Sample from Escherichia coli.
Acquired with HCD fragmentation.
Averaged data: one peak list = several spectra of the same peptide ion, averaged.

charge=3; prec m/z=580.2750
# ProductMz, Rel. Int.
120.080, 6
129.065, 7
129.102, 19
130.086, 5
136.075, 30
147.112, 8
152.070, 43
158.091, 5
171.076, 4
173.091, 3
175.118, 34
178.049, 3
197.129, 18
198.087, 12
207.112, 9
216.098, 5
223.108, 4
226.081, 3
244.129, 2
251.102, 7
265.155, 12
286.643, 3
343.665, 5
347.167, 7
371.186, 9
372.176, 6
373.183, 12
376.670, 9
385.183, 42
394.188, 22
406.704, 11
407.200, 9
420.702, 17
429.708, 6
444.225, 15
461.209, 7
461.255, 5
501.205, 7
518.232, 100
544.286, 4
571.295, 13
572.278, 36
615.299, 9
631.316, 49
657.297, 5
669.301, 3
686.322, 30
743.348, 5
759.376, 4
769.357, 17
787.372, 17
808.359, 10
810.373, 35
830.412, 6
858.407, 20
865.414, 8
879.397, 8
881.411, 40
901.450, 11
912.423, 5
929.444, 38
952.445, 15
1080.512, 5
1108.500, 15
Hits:
1. RTDAQNTAAY(ox)IGNGDR | 99%
Mods: oxidation on Y10 | Monoisotopic mass: 1737.8030 Da | Intensity explained: 74% | Cleavages seen: 12 of 15 | Taxon: Escherichia coli | Order not shown by the fragments: R1-D3, G14-D15
Labelled peaks:
| m/z | ion |
|---|---|
| 518.232 | y(5) |
| 631.316 | y(6) |
| 385.183 | b(7)-H2O++ |
| 881.411 | y(8) |
| 929.444 | b(9) |
| 572.278 | b(5) |
| 810.373 | y(7) |
| 175.118 | y(1) |
| 136.075 | imm Y |
| 686.322 | b(6) |
| 394.188 | b(7)++ |
| 858.407 | b(8) |
| 769.357 | b(7)-H2O |
| 787.372 | b(7) |
| 420.702 | b(8)-H2O++ |
| 952.445 | y(9) |
| 444.225 | b(4) |
| 1108.500 | b(10) |
| 198.087 | internal NT-H2O |
| 373.183 | b(3) |
| 901.450 | a(9) |
| 251.102 | internal AY(ox) |
| 347.167 | y(3) |
| 461.209 | y(4) |
| 501.205 | y(5)-NH3 |
| 830.412 | a(8) |
| 429.708 | b(8)++ |
| 343.665 | b(6)++ |
| 158.091 | y(1)-NH3 |
| 216.098 | internal NT |
| 1080.512 | a(10) |
| 912.423 | b(9)-NH3 |
| 223.108 | internal AY(ox)-CO |
| 759.376 | a(7) |
| 544.286 | a(5) |
| 173.091 | internal TA |
| 286.643 | b(5)++ |
| 669.301 | b(6)-NH3 |
| 244.129 | internal TAA |